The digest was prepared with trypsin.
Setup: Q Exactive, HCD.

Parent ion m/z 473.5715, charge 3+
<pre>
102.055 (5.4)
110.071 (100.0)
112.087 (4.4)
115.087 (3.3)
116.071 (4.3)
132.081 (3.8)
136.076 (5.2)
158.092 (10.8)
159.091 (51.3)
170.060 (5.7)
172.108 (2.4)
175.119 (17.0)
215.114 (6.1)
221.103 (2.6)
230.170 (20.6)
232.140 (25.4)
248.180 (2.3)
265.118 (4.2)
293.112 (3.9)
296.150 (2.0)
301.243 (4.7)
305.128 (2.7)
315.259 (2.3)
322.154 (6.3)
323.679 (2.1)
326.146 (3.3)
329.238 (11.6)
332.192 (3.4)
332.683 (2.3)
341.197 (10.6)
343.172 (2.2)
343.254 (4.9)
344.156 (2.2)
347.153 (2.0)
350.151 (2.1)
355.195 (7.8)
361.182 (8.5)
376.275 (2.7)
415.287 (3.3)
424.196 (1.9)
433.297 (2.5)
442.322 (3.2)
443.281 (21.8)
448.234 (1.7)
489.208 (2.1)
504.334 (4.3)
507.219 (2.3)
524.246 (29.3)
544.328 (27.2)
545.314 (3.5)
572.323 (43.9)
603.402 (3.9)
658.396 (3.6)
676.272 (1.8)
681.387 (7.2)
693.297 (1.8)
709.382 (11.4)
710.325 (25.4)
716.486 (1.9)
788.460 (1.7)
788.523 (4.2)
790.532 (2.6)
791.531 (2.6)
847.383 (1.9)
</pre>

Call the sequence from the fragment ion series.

Precursor record: m/z 473.5715 | charge 3+ | neutral mass 1417.693 Da.

y series, C-terminal end first, starting from the mass of water plus a proton (19.018):
y1 175.119: +156.101 = R
y2 232.140: +57.021 = G
y3 361.182: +129.042 = E
y4 524.246: +163.064 = Y
y5 710.325: +186.079 = W
y6 847.383: +137.058 = H
Step from the final y ion to the whole peptide (MH+): 571.32 = a gap that this step does not resolve

b ladder, starting at 1.007 for a proton, read from the N-terminus:
b1 329.238: +328.231 = V with the terminal +229.16
b2 443.281: +114.043 = N
b3 572.323: +129.042 = E
b4 709.382: +137.059 = H

With a calculated mass of 1417.694 Da, (tmt)-VNEHWYEGR is the matched peptide.

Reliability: 0.99
What each peak is: 175.119 y1; 232.140 y2; 361.182 y3; 524.246 y4; 710.325 y5; 847.383 y6; 424.196 y6^2; 326.146 y7^3; 329.238 b1; 443.281 b2; 572.323 b3; 709.382 b4; 355.195 b4^2; 448.234 b5^2; 158.092 y1-NH3; 215.114 y2-NH3; 343.172 y3-H2O; 344.156 y3-NH3; 507.219 y4-NH3; 693.297 y5-NH3; 347.153 y5-NH3^2; 301.243 a1; 415.287 a2; 544.328 a3; 681.387 a4; 265.118 internal YE-CO; 293.112 internal YE; 322.154 internal WY-CO; 350.151 internal WY; 102.055 immonium E; 110.071 immonium H; 112.087 immonium R-NH3; 136.076 immonium Y; 159.091 immonium W; 230.170 cleaved tag